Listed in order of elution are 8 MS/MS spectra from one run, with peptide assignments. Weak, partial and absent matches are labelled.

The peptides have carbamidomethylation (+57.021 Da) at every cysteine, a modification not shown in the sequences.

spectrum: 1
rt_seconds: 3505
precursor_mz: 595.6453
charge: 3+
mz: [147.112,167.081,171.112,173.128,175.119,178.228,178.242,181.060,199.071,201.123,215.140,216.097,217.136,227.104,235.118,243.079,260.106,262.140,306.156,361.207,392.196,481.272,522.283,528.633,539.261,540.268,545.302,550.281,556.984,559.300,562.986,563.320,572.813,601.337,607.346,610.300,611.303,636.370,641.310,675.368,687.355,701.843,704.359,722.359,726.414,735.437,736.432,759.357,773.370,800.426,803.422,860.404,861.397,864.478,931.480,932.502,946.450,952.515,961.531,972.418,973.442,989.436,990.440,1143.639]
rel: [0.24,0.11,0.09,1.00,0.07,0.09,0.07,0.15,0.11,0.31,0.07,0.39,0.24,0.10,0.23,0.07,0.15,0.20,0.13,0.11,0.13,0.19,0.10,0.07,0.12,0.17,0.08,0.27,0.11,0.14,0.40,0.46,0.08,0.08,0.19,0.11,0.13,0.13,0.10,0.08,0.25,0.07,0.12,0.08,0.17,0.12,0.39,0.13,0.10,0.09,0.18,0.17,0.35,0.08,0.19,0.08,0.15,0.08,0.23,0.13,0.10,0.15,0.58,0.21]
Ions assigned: 147.112 = y1 +K, 262.140 = y2 +D, 361.207 = y3 +V, 607.346 = y5 +FV, 735.437 = y6 +K, 864.478 = y7 +E, 961.531 = y8 +P, 481.272 = y8²⁺, 216.097 = b2 +SQ, 1143.639 = y10-H3PO4, 636.370 = y11-H3PO4²⁺, 736.432 = y13-H3PO4²⁺, 199.071 = b2-NH3, 726.414 = b7-H3PO4, 952.515 = b9-H3PO4, 562.986 = prec-H3PO4³⁺, 601.337 = internal PEKFV, 563.320 = prec-H3PO4³⁺ 13C
Sequences that fit:
1. SQSLKS[Phospho]IPEKFVVDK (prob. 0.98)
Monoisotopic mass: 1783.9121 Da
Taxon: Mus musculus
Neutral mass: 1783.914 Da
Order not fixed by the main ion series: S1-Q2, S3-I7, F11-V12

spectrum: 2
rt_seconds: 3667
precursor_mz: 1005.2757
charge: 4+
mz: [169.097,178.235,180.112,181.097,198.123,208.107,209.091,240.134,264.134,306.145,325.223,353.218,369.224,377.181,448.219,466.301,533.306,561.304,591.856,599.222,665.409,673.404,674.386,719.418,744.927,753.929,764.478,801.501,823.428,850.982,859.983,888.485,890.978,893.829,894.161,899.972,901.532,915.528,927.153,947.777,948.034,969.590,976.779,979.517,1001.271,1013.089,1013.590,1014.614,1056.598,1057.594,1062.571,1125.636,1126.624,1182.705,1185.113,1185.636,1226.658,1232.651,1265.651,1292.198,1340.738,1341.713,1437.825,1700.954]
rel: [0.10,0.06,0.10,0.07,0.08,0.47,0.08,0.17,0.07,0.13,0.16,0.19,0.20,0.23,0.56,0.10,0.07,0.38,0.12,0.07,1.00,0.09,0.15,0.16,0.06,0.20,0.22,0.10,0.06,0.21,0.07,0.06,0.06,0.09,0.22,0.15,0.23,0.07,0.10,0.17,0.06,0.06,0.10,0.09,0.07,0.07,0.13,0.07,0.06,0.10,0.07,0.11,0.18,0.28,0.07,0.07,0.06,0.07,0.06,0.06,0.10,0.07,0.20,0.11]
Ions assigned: 369.224 = y3 +PPR, 665.409 = y6 +PAK, 764.478 = y7 +V, 901.532 = y8 +H, 1014.614 = y9 +L, 1182.705 = y11 +PA, 591.856 = y11²⁺, 1437.825 = y14 +PGT, 719.418 = y14²⁺, 899.972 = y17²⁺ +PPS[Phospho], 1292.198 = y25²⁺, 1232.651 = y36³⁺, 753.929 = y15-H3PO4²⁺, 1700.954 = y17-H3PO4, 850.982 = y17-H3PO4²⁺, 890.978 = y17-H2O²⁺, 1013.089 = y20-H3PO4²⁺, 1056.598 = y21-H3PO4²⁺, 208.107 = b2-H2O, 209.091 = b2-NH3, 306.145 = b3-NH3, 377.181 = b4-NH3, 448.219 = b5-NH3, 561.304 = b6-NH3, 673.404 = b7-H2O, 674.386 = b7-NH3, 801.501 = b8-H2O, 969.590 = b10-H2O, 1057.594 = b11-NH3, 198.123 = a2, 169.097 = internal PA, 240.134 = internal PAA, 325.223 = internal PVK, 353.218 = internal PAAL, 466.301 = internal PAALI, 1013.590 = y20-H3PO4²⁺ 13C
Sequences that fit:
1. QPPAALIKPASS[Phospho]PPSQSASPVKPPS[Phospho]PGTPALHVPAKPPR (prob. 0.55)
2. QPPAALIKPASSPPSQSAS[Phospho]PVKPPS[Phospho]PGTPALHVPAKPPR (prob. 0.10)
3. QPPAALIKPASSPPS[Phospho]QSASPVKPPS[Phospho]PGTPALHVPAKPPR (prob. 0.10)
4. QPPAALIKPASSPPSQS[Phospho]ASPVKPPS[Phospho]PGTPALHVPAKPPR (prob. 0.10)
These differ only in where the modification sits.
Taxon: Mus musculus
Neutral mass: 4017.074 Da

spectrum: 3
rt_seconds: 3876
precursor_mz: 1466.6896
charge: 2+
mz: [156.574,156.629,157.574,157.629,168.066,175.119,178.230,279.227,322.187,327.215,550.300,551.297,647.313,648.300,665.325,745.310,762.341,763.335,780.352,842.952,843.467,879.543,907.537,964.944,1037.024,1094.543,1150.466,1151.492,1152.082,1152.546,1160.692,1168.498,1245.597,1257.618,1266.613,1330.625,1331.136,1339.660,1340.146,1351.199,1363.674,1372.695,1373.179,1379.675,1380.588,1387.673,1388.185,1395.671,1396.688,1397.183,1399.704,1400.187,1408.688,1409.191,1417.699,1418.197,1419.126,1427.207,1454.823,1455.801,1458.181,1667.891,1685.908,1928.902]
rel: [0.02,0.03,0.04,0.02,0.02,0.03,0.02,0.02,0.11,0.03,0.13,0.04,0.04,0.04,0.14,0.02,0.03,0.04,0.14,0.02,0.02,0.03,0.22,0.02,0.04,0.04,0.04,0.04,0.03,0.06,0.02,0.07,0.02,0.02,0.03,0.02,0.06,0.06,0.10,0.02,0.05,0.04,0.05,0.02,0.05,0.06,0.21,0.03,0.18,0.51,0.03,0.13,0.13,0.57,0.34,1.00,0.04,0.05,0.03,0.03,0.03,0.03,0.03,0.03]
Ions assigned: 175.119 = y1 +R, 322.187 = y2 +F, 550.300 = y4 +VE, 665.325 = y5 +D, 780.352 = y6 +D, 1168.498 = y9 +LCD, 1380.588 = y11 +PD, 327.215 = b3 +VAR, 907.537 = b8, 1160.692 = b10 +PR, 647.313 = y5-H2O, 648.300 = y5-NH3, 762.341 = y6-H2O, 1454.823 = b13-H3PO4, 879.543 = a8, 1417.699 = prec-H3PO4²⁺, 1458.181 = prec-NH3²⁺, 1418.197 = prec-H3PO4²⁺ 13C
Sequences that fit:
1. VARPQILEPRPQS[Phospho]PDLCDDDVEFR (prob. 0.90)
Monoisotopic mass: 2931.3586 Da
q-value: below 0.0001
Taxon: Mus musculus
Neutral mass: 2931.365 Da
Order not fixed by the main ion series: V1-R3, P4-E8, P9-R10, P11-S13, P14-D15, L16-D18, V21-E22

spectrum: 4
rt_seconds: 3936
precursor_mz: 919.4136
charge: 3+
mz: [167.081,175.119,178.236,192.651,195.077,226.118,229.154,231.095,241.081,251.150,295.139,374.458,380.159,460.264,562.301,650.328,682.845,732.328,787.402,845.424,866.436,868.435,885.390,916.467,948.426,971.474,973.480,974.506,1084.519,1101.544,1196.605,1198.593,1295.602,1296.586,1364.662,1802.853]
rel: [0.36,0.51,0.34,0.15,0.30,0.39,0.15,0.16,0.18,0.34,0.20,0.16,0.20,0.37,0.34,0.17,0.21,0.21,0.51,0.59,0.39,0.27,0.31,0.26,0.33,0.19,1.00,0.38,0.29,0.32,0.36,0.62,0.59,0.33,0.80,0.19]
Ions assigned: 175.119 = y1 +R, 460.264 = y3 +VW, 845.424 = y7, 916.467 = y8 +A, 973.480 = y9 +G, 1101.544 = y10 +Q, 1198.593 = y11 +P, 251.150 = b2 +LH, 885.390 = b7, 1084.519 = y10-NH3, 1364.662 = y13-H3PO4, 682.845 = y13-H3PO4²⁺, 562.301 = b5-H3PO4, 787.402 = b7-H3PO4, 1196.605 = b11-H3PO4, 226.118 = internal PQ
Sequences that fit:
1. LHLES[Phospho]PQPSPQPS[Phospho]PQGAGNVDVWR (prob. 0.90)
Monoisotopic mass: 2755.2157 Da
Taxon: Mus musculus
Neutral mass: 2755.219 Da
Order not fixed by the main ion series: L1-H2, L3-Q7, P8-S13, G18-D21, V22-W23

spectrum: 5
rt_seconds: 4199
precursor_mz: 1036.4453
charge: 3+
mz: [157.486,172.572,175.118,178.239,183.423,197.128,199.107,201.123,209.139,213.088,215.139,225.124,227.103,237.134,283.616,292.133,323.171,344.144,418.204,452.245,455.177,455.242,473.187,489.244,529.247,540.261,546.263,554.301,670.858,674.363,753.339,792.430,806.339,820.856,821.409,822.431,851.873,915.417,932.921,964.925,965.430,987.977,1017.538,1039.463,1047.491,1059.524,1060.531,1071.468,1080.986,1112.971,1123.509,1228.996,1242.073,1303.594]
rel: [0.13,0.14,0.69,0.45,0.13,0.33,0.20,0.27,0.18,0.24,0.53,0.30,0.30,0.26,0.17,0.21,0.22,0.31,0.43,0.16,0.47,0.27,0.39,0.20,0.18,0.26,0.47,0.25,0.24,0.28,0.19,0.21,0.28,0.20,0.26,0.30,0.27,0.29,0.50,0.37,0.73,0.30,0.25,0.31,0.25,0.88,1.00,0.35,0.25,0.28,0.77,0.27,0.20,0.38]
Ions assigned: 175.118 = y1 +R, 418.204 = y3 +NE, 489.244 = y4 +A, 1123.509 = y9, 851.873 = y14²⁺, 964.925 = y16²⁺ +PE, 473.187 = b4, 1059.524 = y9-CH4SO, 1303.594 = y11-CH4SO, 932.921 = y16-CH4SO²⁺, 225.124 = b2-H2O, 455.177 = b4-H2O, 215.139 = a2, 344.144 = internal LDD, 965.430 = y16²⁺ 13C, 1060.531 = y9-CH4SO 13C
Sequences that fit:
1. ELDDISLT[Phospho]PDPEPTHEDPNYLM[Oxidation]ANER (prob. 0.65)
2. ELDDIS[Phospho]LTPDPEPTHEDPNYLM[Oxidation]ANER (prob. 0.25)
These differ only in where the modification sits.
Neutral mass: 3106.314 Da

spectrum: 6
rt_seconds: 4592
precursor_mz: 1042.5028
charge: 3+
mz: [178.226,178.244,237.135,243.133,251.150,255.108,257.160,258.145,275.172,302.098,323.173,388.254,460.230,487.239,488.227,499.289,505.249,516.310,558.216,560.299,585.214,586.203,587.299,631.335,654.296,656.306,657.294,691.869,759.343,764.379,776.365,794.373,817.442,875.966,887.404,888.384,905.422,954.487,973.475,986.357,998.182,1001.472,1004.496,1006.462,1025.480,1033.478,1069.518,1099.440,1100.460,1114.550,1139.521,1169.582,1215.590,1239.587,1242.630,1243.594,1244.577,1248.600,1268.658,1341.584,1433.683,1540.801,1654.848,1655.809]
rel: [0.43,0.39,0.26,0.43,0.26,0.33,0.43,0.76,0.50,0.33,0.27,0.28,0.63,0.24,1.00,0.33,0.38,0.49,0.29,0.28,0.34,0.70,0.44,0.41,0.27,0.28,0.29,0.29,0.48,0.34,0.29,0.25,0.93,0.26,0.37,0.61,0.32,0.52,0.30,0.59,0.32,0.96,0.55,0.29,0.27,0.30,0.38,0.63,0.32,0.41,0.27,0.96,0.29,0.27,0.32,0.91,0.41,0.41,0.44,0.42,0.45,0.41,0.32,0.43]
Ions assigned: 275.172 = y2 +QK, 388.254 = y3 +L, 516.310 = y4 +Q, 631.335 = y5 +D, 817.442 = y7 +SV, 954.487 = y8 +H, 1169.582 = y10 +TN, 1268.658 = y11 +V, 1540.801 = y14 +GTN, 257.160 = y2-H2O, 258.145 = y2-NH3, 499.289 = y4-NH3, 255.108 = b3-H3PO4, 505.249 = b5-H3PO4, 585.214 = b5-H2O, 586.203 = b5-NH3, 776.365 = b8-H3PO4, 905.422 = b9-H3PO4, 986.357 = b9-NH3, 1099.440 = b10-NH3, 1341.584 = b12-NH3, 1239.587 = b23-NH3²⁺, 302.098 = internal GDE
Sequences that fit:
1. QGS[Phospho]LHVGDEILEINGTNVTNHSVDQLQK (prob. 0.90)
Monoisotopic mass: 3124.4826 Da
Taxon: Mus musculus
Neutral mass: 3124.487 Da
Order not fixed by the main ion series: Q1-N14, G15-N17, T19-N20, S22-V23, Q27-K28

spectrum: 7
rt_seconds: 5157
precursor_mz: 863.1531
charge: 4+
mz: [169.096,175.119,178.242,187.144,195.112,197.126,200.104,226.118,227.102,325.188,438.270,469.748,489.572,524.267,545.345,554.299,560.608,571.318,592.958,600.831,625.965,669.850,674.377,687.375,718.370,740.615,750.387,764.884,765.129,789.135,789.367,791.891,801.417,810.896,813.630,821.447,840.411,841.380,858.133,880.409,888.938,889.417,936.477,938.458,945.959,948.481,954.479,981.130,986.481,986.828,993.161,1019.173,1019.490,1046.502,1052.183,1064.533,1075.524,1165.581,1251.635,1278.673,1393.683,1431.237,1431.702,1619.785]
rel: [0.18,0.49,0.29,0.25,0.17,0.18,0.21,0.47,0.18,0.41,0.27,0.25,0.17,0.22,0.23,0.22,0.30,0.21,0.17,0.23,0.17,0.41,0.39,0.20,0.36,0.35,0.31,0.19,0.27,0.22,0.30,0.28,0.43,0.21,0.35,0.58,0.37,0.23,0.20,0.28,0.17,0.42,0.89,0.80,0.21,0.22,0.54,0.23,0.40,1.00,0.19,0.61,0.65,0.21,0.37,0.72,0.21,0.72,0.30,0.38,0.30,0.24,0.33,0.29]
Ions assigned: 175.119 = y1 +R, 545.345 = y4 +ELK, 674.377 = y5 +E, 821.447 = y6 +F, 936.477 = y7 +D, 1064.533 = y8 +Q, 1165.581 = y9 +T, 1278.673 = y10 +L, 1393.683 = y11 +D, 1619.785 = y13 +PE, 200.104 = b3 +GAA
Sequences that fit:
1. GAAPPPAASGHRELALS[Phospho]S[Phospho]PEDLTQDFEELKR (prob. 0.55)
2. GAAPPPAAS[Phospho]GHRELALSS[Phospho]PEDLTQDFEELKR (prob. 0.25)
3. GAAPPPAAS[Phospho]GHRELALS[Phospho]SPEDLTQDFEELKR (prob. 0.10)
These differ only in where the modification sits.
Taxon: Mus musculus
Neutral mass: 3448.583 Da

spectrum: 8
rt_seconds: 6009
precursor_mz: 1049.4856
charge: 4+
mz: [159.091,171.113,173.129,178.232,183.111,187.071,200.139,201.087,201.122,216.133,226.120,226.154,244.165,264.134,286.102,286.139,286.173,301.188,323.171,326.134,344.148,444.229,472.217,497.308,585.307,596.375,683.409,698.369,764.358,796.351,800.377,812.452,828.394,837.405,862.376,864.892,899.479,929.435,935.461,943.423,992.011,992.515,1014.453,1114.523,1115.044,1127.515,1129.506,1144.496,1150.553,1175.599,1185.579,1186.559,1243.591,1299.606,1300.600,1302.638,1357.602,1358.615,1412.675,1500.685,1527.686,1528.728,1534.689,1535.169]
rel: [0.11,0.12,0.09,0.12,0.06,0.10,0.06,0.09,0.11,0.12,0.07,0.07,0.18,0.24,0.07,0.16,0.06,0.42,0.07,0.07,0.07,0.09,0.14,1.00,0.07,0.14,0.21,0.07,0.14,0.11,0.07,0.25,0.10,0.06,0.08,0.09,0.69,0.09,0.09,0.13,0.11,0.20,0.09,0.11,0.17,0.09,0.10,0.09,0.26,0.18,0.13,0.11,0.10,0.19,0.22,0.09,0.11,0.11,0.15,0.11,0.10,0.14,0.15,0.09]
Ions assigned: 244.165 = y2 +PK, 301.188 = y3 +G, 497.308 = y5 +PV, 596.375 = y6 +V, 683.409 = y7 +S, 812.452 = y8 +E, 899.479 = y9 +S, 171.113 = b2 +AV, 286.139 = b3 +D, 472.217 = b4 +W, 585.307 = b5 +I, 1299.606 = b11, 1412.675 = b12 +L, 1527.686 = b13 +D, 764.358 = b13²⁺, 226.154 = y2-H2O, 1185.579 = y24-H3PO4²⁺, 173.129 = internal IS-CO, 183.111 = internal IS-H2O, 187.071 = internal DA, 201.087 = internal AE, 201.122 = internal IS, 159.091 = immonium W, 1300.600 = b11 13C
Sequences that fit:
1. AVDWIFSHIDDLDAEAAMDISEGRS[Phospho]AAESISESVPVGPK (prob. 0.30)
2. AVDWIFSHIDDLDAEAAMDISEGRSAAES[Phospho]ISESVPVGPK (prob. 0.30)
3. AVDWIFSHIDDLDAEAAMDIS[Phospho]EGRSAAESISESVPVGPK (prob. 0.30)
These differ only in where the modification sits.
Taxon: Mus musculus
Neutral mass: 4193.913 Da

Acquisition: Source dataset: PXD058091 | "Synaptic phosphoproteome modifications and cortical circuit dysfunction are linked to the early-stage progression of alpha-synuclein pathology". Material from Mus musculus was analysed. Protease: trypsin. The measurements used Orbitrap Fusion Lumos as the mass spectrometer and HCD for fragmentation.